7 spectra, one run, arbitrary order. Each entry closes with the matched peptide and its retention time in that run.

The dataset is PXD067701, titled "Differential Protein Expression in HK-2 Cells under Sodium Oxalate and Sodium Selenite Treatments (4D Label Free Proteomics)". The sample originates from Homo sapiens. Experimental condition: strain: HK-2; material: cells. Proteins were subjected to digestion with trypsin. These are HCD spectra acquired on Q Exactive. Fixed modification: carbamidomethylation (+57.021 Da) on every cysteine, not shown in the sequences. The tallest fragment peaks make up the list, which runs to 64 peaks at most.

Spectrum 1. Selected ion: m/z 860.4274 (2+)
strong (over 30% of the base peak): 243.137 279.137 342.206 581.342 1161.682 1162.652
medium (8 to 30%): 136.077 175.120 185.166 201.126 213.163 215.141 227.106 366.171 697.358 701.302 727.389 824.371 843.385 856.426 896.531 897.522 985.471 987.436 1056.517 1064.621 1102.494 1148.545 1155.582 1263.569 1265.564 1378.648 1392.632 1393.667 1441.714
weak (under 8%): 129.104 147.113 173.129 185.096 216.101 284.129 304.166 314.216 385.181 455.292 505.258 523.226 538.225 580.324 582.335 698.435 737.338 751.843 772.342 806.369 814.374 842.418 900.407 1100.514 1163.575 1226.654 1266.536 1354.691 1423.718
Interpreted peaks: y2 +PY 279.137 | y3 +S 366.171 | y10 1102.494 | y11 +Y 1265.564 | y12 +L 1378.648 | b2 +IE 243.137 | b3 +V 342.206 | b4 +L 455.292 | b9 1056.517 | b10 +V 1155.582 | b12 +AQ 1354.691 | b13 +S 1441.714 | a2 215.141 | imm(Y) 136.077
Possible sequences: {"IEVLYGDEHVAQSPY": "very strong, 99%"}
RT (min): 51.1

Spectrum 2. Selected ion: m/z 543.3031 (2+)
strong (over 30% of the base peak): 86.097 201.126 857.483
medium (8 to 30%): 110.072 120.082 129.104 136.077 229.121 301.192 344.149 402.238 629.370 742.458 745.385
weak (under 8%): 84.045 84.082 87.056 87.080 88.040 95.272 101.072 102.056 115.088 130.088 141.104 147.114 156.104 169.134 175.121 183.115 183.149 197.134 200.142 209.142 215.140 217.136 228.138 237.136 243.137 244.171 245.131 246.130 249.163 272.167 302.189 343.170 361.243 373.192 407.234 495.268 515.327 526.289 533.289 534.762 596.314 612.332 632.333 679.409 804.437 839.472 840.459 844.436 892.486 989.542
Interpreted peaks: y1 +K 147.114 | y2 +P 244.171 | y3 +G 301.192 | y4 +T 402.238 | y5 +L 515.327 | y6 +N 629.370 | y7 +L 742.458 | y8 +D 857.483 | b2 +DI 229.121 | b3 +D 344.149 | y1-H2O 129.104 | y1-NH3 130.088 | y5-H2O(2+) 249.163 | y8-H2O 839.472 | y8-NH3 840.459 | a1 88.040 | a2 201.126 | int LN-CO 200.142 | int LT 215.140 | int LN 228.138 | imm(K-NH3) 84.082 | imm(L/I) 86.097 | imm(N) 87.056
Possible sequences: {"DIDLNLTGPK": "very strong, 99%"}
RT (min): 49.8

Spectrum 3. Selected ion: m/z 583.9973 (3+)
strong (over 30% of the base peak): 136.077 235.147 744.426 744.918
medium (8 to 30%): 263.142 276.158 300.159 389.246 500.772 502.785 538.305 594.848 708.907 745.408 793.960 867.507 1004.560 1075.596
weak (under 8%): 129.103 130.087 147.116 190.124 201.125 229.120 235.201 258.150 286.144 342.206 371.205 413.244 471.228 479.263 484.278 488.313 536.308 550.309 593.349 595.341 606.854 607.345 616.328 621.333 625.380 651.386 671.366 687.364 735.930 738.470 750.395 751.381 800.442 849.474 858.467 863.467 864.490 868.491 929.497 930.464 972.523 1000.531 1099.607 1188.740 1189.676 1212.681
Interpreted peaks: y1 +K 147.116 | y2 +E 276.158 | y3 +L 389.246 | y4 +V 488.313 | y5 +H 625.380 | y6 +I 738.470 | y7 +E 867.507 | y8 +H 1004.560 | y8(2+) 502.785 | y9 +A 1075.596 | y9(2+) 538.305 | y10(2+) +L 594.848 | y11(2+) +I 651.386 | y12(2+) +D 708.907 | y13(2+) +A 744.426 | y14(2+) +V 793.960 | b2 +YV 263.142 | y1-H2O 129.103 | y1-NH3 130.087 | y2-H2O 258.150 | a2 235.147 | int DI-CO 201.125 | int DI 229.120 | int VAD 286.144 | int ADI 300.159 | int DIL 342.206 | int ADIL 413.244 | imm(Y) 136.077
Possible sequences: {"YVADILAHEIHVLEK": "very strong, 99%"}
RT (min): 134.9

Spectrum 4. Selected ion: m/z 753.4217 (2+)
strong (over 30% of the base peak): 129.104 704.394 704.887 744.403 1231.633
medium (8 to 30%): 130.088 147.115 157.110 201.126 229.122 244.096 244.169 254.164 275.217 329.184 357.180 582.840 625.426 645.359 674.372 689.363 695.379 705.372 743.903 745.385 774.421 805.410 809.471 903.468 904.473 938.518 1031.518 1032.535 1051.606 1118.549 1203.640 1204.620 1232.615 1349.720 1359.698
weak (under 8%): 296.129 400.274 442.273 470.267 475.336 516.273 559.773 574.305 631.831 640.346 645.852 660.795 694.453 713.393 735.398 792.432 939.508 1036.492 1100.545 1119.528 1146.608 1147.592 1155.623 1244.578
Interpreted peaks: y1 +K 147.115 | y2 +K 275.217 | y4 +SL 475.336 | y10 1155.623 | y12 +PP 1349.720 | b2 +RP 254.164 | b6 674.372 | b7 +M 805.410 | b9 +PE 1031.518 | b10 +S 1118.549 | b10(2+) 559.773 | b11 +L 1231.633 | y1-H2O 129.104 | y1-NH3 130.088 | b10-H2O 1100.545 | a11 1203.640 | prec-H2O(2+) 744.403
Possible sequences: {"RPPPPEMPESLKK": "very strong, 99%"}
RT (min): 18.0

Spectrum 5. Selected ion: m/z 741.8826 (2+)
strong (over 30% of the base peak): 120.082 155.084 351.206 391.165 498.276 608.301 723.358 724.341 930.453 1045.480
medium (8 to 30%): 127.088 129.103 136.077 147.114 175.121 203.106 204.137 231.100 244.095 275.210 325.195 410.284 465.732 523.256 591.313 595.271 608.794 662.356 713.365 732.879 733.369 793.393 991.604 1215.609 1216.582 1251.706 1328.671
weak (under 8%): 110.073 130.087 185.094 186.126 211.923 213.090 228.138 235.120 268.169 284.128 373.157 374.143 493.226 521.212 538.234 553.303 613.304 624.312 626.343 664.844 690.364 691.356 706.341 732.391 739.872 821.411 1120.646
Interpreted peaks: y1 +R 175.121 | y5 591.313 | y6 +A 662.356 | y7 +M 793.393 | y8 +H 930.453 | y8(2+) 465.732 | y9 +D 1045.480 | y11 +GL 1215.609 | y11(2+) 608.301 | y12 +L 1328.671 | y12(2+) 664.844 | y13(2+) +P 713.365 | b2 +GP 155.084 | b3 +L 268.169 | b4 +G 325.195 | b6 +LD 553.303 | b7 +H 690.364 | b8 +M 821.411 | a2 127.088 | prec-H2O(2+) 732.879 | prec-NH3(2+) 733.369 | imm(H) 110.073
Possible sequences: {"GPLGLDHMASSIER": "very strong, 99%"}
RT (min): 40.1

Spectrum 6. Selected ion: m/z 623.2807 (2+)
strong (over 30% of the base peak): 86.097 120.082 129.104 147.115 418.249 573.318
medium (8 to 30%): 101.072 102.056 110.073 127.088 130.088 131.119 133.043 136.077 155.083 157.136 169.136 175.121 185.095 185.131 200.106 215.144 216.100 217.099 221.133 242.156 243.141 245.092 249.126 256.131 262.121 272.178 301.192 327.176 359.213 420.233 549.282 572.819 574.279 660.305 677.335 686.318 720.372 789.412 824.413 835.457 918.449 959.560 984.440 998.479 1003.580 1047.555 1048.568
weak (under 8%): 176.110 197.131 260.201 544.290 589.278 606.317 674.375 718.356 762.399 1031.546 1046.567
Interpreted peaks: y1 +K 147.115 | y2 +L 260.201 | y3 +C 420.233 | y4 +E 549.282 | y5 +Q 677.335 | y6 +F 824.413 | y7 +C 984.440 | b2 +FN 262.121 | y1-H2O 129.104 | y1-NH3 130.088 | y5-NH3 660.305 | b2-NH3 245.092 | imm(L/I) 86.097 | imm(Q) 101.072 | imm(E) 102.056 | imm(F) 120.082 | imm(C(cam)) 133.043
Possible sequences: {"FNCFQECLK": "very strong, 99%"}
RT (min): 26.9

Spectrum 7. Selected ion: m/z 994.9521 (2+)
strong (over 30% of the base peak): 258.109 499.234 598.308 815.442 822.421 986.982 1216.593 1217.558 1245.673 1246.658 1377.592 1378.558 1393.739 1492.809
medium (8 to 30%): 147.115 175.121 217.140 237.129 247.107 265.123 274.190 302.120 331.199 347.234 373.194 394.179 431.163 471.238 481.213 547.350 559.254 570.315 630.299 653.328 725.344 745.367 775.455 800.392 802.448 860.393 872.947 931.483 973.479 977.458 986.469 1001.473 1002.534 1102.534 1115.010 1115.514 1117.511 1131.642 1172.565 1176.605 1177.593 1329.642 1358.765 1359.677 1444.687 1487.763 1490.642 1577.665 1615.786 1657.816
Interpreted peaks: y1 +R 175.121 | y5 653.328 | y6 +F 800.392 | y8 +SN 1001.473 | y9 +T 1102.534 | y10 +D 1217.558 | y11 +C 1377.592 | y12 +I 1490.642 | y13 +S 1577.665 | b2 +YT 265.123 | b2-H2O 247.107 | b3-H2O 394.179 | b4-H2O 481.213 | a2 237.129
Possible sequences: {"YTFSICDTSNFSDYIR": "very strong, 99%"}
RT (min): 96.6